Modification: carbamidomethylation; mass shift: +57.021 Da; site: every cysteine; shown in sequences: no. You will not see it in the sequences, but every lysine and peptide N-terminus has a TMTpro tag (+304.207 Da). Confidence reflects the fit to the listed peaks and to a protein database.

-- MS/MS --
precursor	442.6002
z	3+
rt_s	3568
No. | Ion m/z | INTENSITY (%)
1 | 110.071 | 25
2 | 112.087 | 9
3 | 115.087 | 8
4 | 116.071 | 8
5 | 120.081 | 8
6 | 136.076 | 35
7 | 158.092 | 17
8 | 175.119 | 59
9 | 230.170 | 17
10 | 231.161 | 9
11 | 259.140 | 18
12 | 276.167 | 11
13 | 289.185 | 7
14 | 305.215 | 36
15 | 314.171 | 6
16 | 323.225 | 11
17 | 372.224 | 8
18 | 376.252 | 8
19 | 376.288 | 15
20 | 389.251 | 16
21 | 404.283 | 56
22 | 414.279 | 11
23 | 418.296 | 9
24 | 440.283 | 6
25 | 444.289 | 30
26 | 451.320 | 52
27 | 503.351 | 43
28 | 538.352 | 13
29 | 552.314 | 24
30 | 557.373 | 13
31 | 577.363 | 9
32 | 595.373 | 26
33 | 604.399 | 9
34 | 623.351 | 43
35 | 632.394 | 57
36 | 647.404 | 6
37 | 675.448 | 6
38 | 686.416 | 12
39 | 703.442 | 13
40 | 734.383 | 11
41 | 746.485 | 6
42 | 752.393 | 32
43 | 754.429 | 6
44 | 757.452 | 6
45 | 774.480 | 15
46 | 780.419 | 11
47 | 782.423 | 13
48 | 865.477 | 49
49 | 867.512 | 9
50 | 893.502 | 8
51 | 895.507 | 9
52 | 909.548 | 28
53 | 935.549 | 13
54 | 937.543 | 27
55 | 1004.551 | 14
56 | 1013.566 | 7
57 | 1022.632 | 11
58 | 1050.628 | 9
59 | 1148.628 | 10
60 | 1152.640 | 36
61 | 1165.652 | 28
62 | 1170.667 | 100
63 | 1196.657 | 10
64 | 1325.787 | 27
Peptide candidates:
#1 RLEAYLTR | 99%
PTMs: only the fixed ones | Error: -0.0 ppm | Bonds covered: 7 of 7 | Taxon: Mus musculus | Measured neutral mass: 1324.779 Da
What each peak is: 112.09 immonium R-NH3, 136.08 immonium Y, 158.09 y1-NH3, 175.12 y1, 231.16 b1++, 259.14 y2-NH3, 276.17 y2, 305.22 whole tag, 314.17 int. LEA, 372.22 y3-NH3, 389.25 y3, 552.31 y4, 557.37 b2-NH3, 623.35 y5, 675.45 a3, 686.42 b3-NH3, 703.44 b3, 734.38 y6-H2O, 746.49 a4, 752.39 y6, 757.45 b4-NH3, 774.48 b4, 865.48 y7, 909.55 a5, 937.54 b5, 1022.63 a6, 1050.63 b6, 1325.79 prec

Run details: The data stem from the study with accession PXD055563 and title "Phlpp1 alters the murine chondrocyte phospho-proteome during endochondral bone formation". Derived from Mus musculus. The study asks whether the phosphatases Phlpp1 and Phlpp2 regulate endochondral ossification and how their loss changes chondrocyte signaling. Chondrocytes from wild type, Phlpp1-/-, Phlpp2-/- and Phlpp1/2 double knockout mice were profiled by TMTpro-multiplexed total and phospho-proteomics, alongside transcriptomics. Experimental condition: material: chondrocytes; extract: total protein (unenriched); fraction: 08. Digested with trypsin. Instrument for these spectra: Orbitrap Fusion Lumos.